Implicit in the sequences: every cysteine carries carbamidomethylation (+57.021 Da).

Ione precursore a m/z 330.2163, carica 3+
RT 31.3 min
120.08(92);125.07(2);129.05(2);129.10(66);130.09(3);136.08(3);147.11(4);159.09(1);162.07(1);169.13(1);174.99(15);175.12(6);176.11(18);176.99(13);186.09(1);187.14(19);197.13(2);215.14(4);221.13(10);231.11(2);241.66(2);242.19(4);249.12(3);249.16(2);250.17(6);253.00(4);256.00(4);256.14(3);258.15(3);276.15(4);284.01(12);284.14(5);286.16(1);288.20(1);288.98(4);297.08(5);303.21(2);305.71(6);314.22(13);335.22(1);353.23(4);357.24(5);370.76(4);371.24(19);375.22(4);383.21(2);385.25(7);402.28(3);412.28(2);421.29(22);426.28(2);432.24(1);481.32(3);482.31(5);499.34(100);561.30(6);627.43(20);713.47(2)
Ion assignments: imm(F) = 120.08; y_1-H2O+ = 129.10; y_1-NH3+ = 130.09; y_1+ = 147.11; PV-CO internal = 169.13; TL-CO internal = 187.14; PV internal = 197.13; TL internal = 215.14; a_2+ = 221.13; b_2-H2O+ = 231.11; y_4-NH3++ = 241.66; LK internal = 242.19; b_2+ = 249.12; y_4++ = 250.17; y_2+ = 303.21; y_5-NH3++ = 305.71; y_5++ = 314.22; PVR internal = 353.23; y_6++ = 370.76; y_3-NH3+ = 385.25; y_3+ = 402.28; y_7-H2O++ = 412.28; y_7++ = 421.29; y_4-H2O+ = 481.32; y_4-NH3+ = 482.31; y_4+ = 499.34; y_5+ = 627.43
Candidate: FTLKPVRK - confident
Modifications: none; Error: +4.2 ppm; Stretches of unproven order: none

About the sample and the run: The analysed material came from Homo sapiens. The spectra were recorded with HCD fragmentation.